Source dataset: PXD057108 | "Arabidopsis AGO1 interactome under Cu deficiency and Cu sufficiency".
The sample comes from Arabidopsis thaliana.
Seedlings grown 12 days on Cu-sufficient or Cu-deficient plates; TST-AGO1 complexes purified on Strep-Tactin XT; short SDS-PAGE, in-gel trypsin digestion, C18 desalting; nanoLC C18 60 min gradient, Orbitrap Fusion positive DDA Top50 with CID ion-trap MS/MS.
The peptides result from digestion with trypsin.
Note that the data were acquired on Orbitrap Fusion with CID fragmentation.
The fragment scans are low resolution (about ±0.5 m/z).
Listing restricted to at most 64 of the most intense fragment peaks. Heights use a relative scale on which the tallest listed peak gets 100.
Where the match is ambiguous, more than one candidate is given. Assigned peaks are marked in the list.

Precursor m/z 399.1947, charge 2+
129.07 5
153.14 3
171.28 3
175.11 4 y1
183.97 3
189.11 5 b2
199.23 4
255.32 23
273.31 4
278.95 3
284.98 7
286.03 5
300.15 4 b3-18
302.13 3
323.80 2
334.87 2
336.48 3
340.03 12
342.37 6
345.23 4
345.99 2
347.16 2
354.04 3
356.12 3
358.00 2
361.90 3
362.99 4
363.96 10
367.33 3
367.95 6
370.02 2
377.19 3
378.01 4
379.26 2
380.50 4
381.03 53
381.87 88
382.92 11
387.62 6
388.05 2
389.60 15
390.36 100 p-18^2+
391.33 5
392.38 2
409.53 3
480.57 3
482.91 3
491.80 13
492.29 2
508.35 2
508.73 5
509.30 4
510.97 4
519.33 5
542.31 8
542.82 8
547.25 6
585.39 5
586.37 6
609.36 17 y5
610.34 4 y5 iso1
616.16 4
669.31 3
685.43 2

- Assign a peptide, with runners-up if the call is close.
  STEAFSR - 95%

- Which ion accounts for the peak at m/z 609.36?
  Assignment for m/z 609.36: y5, i.e. the last 5 residues (EAFSR), charge 1+.